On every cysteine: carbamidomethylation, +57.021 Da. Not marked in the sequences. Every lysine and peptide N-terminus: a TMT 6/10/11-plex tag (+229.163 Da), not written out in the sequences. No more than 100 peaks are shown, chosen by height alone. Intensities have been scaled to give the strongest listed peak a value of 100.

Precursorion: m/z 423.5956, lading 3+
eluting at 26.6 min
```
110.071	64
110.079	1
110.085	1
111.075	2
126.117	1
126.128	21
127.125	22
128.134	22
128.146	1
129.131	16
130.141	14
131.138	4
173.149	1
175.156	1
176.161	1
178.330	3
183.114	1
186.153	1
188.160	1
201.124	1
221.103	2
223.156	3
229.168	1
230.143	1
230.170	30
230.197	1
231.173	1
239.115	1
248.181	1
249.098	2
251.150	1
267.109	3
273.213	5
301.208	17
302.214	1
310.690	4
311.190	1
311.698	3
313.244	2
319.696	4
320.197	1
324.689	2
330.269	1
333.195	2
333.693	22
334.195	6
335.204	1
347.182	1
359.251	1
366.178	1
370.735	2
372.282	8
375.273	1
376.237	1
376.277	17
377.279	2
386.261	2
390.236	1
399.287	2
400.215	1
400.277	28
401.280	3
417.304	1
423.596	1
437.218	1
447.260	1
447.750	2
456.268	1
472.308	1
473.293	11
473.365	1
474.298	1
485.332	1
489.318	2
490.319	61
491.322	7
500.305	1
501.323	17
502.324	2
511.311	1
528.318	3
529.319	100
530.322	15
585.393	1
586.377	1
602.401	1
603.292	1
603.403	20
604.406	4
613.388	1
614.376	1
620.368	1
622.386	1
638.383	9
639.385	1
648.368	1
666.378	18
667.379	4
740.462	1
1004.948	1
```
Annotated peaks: {"376.277": "y1 +K", "490.319": "y2 +N", "603.403": "y3 +I", "740.462": "y4 +H", "370.735": "y4++", "301.208": "b1 +A", "400.277": "b2 +V", "529.319": "b3 +E", "666.378": "b4 +H", "333.693": "b4++", "390.236": "b5++ +I", "447.260": "b6++ +N", "359.251": "y1-NH3", "472.308": "y2-H2O", "473.293": "y2-NH3", "585.393": "y3-H2O", "586.377": "y3-NH3", "511.311": "b3-H2O", "648.368": "b4-H2O", "324.689": "b4-H2O++", "273.213": "a1", "372.282": "a2", "501.323": "a3", "638.383": "a4", "423.596": "prec+++", "223.156": "int(HI-CO)", "239.115": "int(EH-CO)", "249.098": "int(EH-H2O)", "251.150": "int(HI)", "267.109": "int(EH)", "366.178": "int(VEH)", "110.071": "imm H", "230.170": "whole tag", "126.117": "reporter", "126.128": "reporter", "127.125": "reporter", "128.134": "reporter", "129.131": "reporter", "130.141": "reporter", "131.138": "reporter", "111.075": "imm H isotope", "231.173": "whole tag isotope", "302.214": "b1 isotope", "334.195": "b4++ isotope", "377.279": "y1 isotope", "401.280": "b2 isotope", "474.298": "y2-NH3 isotope", "491.322": "y2 isotope", "502.324": "a3 isotope", "530.322": "b3 isotope", "604.406": "y3 isotope", "639.385": "a4 isotope", "667.379": "b4 isotope"}
Hits:
1. AVEHINK - 0.99
Modifications: only the fixed ones | Calculated monoisotopic mass: 1267.7654 Da | Precursor mass error: -0.4 ppm | Backbone bonds with an ion: 6 of 6 | Protein: Alpha-enolase (ENO1, P06733) | Organism: Homo sapiens | Residues whose order the peaks leave open: none

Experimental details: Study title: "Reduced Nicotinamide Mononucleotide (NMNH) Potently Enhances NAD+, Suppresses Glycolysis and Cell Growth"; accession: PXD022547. Organism of origin: Homo sapiens. Sample conditions: material: cultured cells. Enzyme used for proteolysis: trypsin. Setup: Orbitrap Fusion Lumos, HCD.